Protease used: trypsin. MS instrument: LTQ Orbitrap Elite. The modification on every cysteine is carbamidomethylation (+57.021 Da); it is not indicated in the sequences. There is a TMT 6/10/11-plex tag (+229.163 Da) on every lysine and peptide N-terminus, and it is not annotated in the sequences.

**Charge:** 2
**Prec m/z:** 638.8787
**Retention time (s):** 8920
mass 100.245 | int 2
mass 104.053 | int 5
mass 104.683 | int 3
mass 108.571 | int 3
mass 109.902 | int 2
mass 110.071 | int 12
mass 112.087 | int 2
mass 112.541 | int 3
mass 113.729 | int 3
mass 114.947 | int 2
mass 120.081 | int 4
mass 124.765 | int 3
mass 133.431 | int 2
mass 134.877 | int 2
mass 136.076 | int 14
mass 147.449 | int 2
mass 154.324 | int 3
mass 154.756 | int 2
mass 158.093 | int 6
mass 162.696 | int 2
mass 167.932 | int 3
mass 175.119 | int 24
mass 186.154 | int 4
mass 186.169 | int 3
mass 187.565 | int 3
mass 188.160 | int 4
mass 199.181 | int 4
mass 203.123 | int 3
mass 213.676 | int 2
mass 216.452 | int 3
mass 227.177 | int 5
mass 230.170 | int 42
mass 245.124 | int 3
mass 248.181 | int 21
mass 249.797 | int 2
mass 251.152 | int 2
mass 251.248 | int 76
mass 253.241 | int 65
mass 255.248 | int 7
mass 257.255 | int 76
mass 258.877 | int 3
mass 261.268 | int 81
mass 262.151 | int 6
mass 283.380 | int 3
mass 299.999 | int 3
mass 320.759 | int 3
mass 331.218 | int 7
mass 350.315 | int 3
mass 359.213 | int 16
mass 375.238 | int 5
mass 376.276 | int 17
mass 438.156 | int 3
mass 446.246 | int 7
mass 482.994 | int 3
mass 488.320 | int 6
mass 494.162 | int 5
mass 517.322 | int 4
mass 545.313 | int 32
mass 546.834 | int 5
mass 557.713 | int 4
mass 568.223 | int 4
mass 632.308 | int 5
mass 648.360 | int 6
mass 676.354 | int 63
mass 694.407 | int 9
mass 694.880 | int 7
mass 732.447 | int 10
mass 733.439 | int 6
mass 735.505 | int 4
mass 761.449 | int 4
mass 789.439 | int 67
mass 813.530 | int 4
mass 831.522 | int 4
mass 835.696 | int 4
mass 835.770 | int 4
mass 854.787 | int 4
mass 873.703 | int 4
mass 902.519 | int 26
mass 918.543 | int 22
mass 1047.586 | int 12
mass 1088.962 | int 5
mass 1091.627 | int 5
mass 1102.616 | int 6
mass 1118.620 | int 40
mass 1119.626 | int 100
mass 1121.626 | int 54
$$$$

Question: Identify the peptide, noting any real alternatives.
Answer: ESVMILLSR
How sure: almost certain
Not ruled out: n/a

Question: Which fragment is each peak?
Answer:
ion	m/z
Imm-M	104.053
Imm-R-NH3	112.087
y1-NH3	158.093
y1	175.119
cleaved tag	230.170
y2-NH3	245.124
y2	262.151
a1	331.218
b1	359.213
y3	375.238
b2	446.246
y4	488.320
a3	517.322
b3	545.313
a4	648.360
b4	676.354
y6	732.447
b5	789.439
b6	902.519
y8	918.543

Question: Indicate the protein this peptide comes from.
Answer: Sepiapterin reductase (MGAL_10B085214, A0A8B6H4Y6), residues 34 to 42.

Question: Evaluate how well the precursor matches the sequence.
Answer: The m/z should be 638.8785 in theory, so the error is +0.4 ppm.

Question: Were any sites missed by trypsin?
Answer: None present.